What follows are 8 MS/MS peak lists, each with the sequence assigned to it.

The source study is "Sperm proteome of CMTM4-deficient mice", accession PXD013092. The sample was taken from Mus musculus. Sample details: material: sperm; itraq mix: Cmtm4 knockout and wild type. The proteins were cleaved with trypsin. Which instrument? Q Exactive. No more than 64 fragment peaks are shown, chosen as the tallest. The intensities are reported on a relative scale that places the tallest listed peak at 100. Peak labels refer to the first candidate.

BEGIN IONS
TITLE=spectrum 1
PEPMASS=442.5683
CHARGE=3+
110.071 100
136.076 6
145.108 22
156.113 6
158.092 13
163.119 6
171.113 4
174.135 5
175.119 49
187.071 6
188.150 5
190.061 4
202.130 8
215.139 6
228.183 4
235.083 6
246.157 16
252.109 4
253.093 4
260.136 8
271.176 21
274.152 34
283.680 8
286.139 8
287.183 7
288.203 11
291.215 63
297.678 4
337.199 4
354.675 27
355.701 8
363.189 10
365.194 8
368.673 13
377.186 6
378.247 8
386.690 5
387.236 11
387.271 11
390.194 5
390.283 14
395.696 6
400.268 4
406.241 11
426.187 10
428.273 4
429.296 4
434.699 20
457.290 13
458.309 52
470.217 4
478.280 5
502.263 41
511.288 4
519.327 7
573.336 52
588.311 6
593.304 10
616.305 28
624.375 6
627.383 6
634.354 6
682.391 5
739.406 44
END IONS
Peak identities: 110.07 is imm(H) | 573.34 is y5 | 458.31 is y4 | 175.12 is y1 | 502.26 is b3 | 274.15 is b1 | 616.31 is b4 | 145.11 is tag ion | 271.18 is y2-NH3 | 434.70 is b6++ | 246.16 is a1 | 158.09 is y1-NH3 | 368.67 is b5-NH3++ | 387.24 is b2 | 387.27 is y3 | 288.20 is y2 | 426.19 is b6-NH3++ | 286.14 is DAV internal | 355.70 is y6++ | 588.31 is a4 | 377.19 is b5++ | 187.07 is DA internal | 253.09 is HD internal | 470.22 is b7++ | 252.11 is NH internal | 171.11 is AV internal
Proposed sequence: (+144.10)-EIDNHDAVLR [confident]
Calculated monoisotopic mass: 1324.6857 Da
Order taken from the database: none

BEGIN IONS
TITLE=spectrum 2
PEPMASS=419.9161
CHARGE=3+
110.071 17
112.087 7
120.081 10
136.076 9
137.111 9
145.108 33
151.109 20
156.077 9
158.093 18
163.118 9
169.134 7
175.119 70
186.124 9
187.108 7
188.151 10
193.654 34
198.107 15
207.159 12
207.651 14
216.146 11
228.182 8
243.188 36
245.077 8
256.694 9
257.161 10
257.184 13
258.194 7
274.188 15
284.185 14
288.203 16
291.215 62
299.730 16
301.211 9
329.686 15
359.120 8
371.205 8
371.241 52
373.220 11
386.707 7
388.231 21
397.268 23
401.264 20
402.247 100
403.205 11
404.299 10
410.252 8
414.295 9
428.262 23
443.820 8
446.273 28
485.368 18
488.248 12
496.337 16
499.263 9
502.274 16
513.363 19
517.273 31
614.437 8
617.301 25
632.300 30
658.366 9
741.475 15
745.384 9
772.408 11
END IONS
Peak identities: 175.12 is y1 | 371.24 is b5++ | 145.11 is tag ion | 517.27 is y4 | 632.30 is y5 | 397.27 is b2-NH3 | 388.23 is y3 | 151.11 is b1++ | 513.36 is b3 | 485.37 is a3 | 158.09 is y1-NH3 | 496.34 is b3-NH3 | 274.19 is y2 | 741.48 is b5 | 207.65 is b2++ | 257.18 is b3++ | 257.16 is y2-NH3 | 499.26 is y4-H2O | 414.30 is b2 | 301.21 is b1 | 745.38 is y6 | 359.12 is DEN internal | 371.21 is y3-NH3 | 112.09 is imm(R-NH3)
Proposed sequence: (+144.10)-RLVLDENVR [confident]
Calculated monoisotopic mass: 1256.7323 Da
Order taken from the database: none

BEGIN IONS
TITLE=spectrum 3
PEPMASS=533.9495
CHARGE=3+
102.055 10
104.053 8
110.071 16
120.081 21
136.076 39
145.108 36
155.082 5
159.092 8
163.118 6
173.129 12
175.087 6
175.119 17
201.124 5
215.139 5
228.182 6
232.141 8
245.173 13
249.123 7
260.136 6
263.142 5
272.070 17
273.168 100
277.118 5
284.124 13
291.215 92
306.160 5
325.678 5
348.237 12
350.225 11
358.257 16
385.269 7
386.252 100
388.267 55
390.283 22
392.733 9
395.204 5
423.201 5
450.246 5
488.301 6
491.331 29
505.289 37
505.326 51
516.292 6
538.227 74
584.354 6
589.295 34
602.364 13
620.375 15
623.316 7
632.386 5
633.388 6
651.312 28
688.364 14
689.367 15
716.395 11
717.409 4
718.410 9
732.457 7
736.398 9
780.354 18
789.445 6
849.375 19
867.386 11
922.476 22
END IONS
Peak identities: 291.22 is y1 | 538.23 is b3 | 136.08 is imm(Y) | 145.11 is tag ion | 491.33 is y3 | 651.31 is b4 | 390.28 is y2 | 849.38 is b6-H2O | 780.35 is b5 | 620.38 is y4 | 602.36 is y4-H2O | 867.39 is b6 | 102.06 is imm(E) | 232.14 is a1 | 623.32 is a4 | 260.14 is b1 | 395.20 is a2 | 423.20 is b2
Proposed sequence: (+144.10)-DYDIESLETVK(+144.10) [confident]
Calculated monoisotopic mass: 1598.8283 Da
Order taken from the database: none

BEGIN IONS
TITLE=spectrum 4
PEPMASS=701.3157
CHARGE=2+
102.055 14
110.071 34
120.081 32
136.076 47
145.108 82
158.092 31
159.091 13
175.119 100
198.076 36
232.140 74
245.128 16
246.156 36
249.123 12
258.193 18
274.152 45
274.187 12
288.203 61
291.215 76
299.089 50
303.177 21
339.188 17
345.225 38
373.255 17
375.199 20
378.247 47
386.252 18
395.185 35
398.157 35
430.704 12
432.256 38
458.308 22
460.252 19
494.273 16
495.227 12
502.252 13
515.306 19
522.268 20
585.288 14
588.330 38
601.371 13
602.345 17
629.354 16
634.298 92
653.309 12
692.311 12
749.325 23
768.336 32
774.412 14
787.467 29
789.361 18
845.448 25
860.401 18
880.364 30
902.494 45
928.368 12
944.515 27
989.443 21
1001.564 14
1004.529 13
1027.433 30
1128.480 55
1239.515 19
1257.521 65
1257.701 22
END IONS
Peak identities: 175.12 is y1 | 634.30 is y5 | 145.11 is tag ion | 232.14 is y2 | 1128.48 is y9 | 274.15 is b1 | 246.16 is a1 | 768.34 is b5 | 120.08 is imm(F) | 158.09 is y1-NH3 | 1027.43 is y8 | 880.36 is y7 | 749.33 is y6 | 522.27 is b3 | 375.20 is b2 | 494.27 is a3 | 102.06 is imm(E) | 928.37 is b6 | 653.31 is b4 | 692.31 is parent-H2O++
Proposed sequence: (+144.10)-ETFMDC(+57.02)LEGR [confident]
Calculated monoisotopic mass: 1400.6186 Da
Order taken from the database: L7-E8

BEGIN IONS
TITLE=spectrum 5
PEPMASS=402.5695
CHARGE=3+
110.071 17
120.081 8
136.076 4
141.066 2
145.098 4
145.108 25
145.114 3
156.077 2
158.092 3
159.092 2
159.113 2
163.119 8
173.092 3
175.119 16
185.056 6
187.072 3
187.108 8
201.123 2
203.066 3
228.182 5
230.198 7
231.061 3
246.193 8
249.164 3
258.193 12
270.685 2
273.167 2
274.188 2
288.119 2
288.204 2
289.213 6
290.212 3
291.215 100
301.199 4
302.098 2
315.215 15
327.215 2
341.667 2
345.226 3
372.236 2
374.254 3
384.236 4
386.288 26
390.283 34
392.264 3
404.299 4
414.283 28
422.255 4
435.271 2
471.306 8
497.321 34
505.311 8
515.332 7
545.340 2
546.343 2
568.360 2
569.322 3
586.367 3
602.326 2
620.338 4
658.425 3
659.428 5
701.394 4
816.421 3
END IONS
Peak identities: 291.22 is y1 | 497.32 is b4-H2O | 390.28 is y2 | 414.28 is b3 | 386.29 is a3 | 145.11 is tag ion | 315.22 is b2 | 258.19 is b1 | 505.31 is y3 | 515.33 is b4 | 230.20 is a1 | 701.39 is b6 | 620.34 is y4 | 145.10 is TA-CO internal | 586.37 is b5 | 187.07 is AD internal | 816.42 is b7 | 203.07 is DD-CO internal | 231.06 is DD internal | 173.09 is TA internal | 568.36 is b5-H2O | 274.19 is y1-NH3 | 201.12 is VT internal | 602.33 is y4-H2O | 302.10 is ADD internal | 288.12 is TAD internal
Proposed sequence: (+144.10)-LGVTADDVK(+144.10) [confident]
Calculated monoisotopic mass: 1204.6907 Da
Order taken from the database: none

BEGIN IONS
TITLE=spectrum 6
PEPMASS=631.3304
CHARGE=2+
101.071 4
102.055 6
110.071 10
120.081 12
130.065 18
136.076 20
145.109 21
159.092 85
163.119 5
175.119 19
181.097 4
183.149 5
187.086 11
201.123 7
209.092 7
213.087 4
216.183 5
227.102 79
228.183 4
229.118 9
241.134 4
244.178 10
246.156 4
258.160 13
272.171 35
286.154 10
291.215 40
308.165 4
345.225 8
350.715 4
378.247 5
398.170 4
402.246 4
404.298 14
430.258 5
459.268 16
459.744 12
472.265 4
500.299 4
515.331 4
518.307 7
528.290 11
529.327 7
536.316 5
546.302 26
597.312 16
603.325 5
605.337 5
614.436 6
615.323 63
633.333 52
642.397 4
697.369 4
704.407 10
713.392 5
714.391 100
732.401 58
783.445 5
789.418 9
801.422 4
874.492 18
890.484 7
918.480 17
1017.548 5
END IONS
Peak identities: 714.39 is b6-H2O | 159.09 is imm(W) | 227.10 is y2-H2O | 615.32 is b5-H2O | 732.40 is b6 | 633.33 is b5 | 546.30 is b4 | 145.11 is tag ion | 918.48 is b7 | 459.27 is b3 | 258.16 is VW-CO internal | 528.29 is b4-H2O | 244.18 is b1 | 704.41 is a6 | 286.15 is VW internal | 229.12 is VE internal | 345.23 is b2 | 518.31 is a4 | 201.12 is VE-CO internal | 890.48 is a7 | 102.06 is imm(E) | 1017.55 is b8 | 605.34 is a5 | 216.18 is a1
Proposed sequence: (+144.10)-VTNSSVWVEP [confident]
Calculated monoisotopic mass: 1260.6472 Da
Order taken from the database: E9-P10

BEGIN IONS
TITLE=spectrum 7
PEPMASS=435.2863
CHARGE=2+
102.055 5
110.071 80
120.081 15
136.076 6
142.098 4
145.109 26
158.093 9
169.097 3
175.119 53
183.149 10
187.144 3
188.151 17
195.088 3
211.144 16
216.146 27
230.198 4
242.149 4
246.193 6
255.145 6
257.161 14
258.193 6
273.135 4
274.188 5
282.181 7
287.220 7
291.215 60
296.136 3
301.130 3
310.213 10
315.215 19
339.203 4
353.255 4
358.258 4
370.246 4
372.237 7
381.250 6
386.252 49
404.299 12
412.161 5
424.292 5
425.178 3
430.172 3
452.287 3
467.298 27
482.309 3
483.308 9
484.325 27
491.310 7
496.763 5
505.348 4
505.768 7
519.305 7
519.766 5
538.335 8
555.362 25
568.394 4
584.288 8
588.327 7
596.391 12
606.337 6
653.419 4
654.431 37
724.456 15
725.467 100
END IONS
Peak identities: 175.12 is y1 | 386.25 is b3 | 654.43 is y6 | 467.30 is y4-NH3 | 484.33 is y4 | 216.15 is b1 | 145.11 is tag ion | 555.36 is y5 | 315.22 is b2 | 188.15 is a1 | 211.14 is PL internal | 257.16 is y2-NH3 | 596.39 is b5 | 183.15 is PL-CO internal | 310.21 is PLV internal | 158.09 is y1-NH3 | 483.31 is b4 | 538.34 is y5-NH3 | 282.18 is APL internal | 287.22 is a2 | 381.25 is VAPL internal | 274.19 is y2 | 568.39 is a5 | 370.25 is y3-NH3 | 358.26 is a3 | 169.10 is AP internal
Proposed sequence: (+144.10)-AVAPLVR [confident]
Calculated monoisotopic mass: 868.5616 Da
Order taken from the database: none

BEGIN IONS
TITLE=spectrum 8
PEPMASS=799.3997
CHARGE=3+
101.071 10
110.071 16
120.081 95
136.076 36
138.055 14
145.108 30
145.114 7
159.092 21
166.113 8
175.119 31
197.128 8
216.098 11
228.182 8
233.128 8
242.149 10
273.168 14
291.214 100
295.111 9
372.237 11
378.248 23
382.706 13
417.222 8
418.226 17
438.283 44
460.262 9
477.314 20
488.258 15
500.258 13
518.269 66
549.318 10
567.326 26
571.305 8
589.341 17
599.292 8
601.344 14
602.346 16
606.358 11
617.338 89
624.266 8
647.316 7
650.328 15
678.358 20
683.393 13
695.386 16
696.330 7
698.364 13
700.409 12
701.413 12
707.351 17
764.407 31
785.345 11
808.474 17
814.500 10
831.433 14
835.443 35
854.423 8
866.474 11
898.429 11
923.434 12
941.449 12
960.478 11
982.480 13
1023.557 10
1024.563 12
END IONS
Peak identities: 291.21 is y1 | 120.08 is imm(F) | 518.27 is b3-NH3 | 136.08 is imm(Y) | 145.11 is tag ion | 378.25 is y2 | 477.31 is y3 | 707.35 is b5 | 650.33 is b4 | 273.17 is b1 | 923.43 is b7-H2O | 941.45 is b7 | 866.47 is y6 | 372.24 is b2 | 606.36 is y4 | 101.07 is imm(Q) | 854.42 is b6
Proposed sequence: (+144.10)-QVYDGFSFIGNTGPYEVSK(+144.10) [probable]
Calculated monoisotopic mass: 2395.1940 Da
Order taken from the database: Y3-D4, F8-G13, P14-Y15
Likely interfering peptide: (+144.10)-ATSNVFAM(+15.99)FDQSQIQEFK(+144.10) (3+), giving 438.28 is y2 | 567.33 is y3 | 617.34 is b5 | 695.39 is y4 | 764.41 is b6 | 808.47 is y5 | 835.44 is b7 | 982.48 is b8 | 1023.56 is y7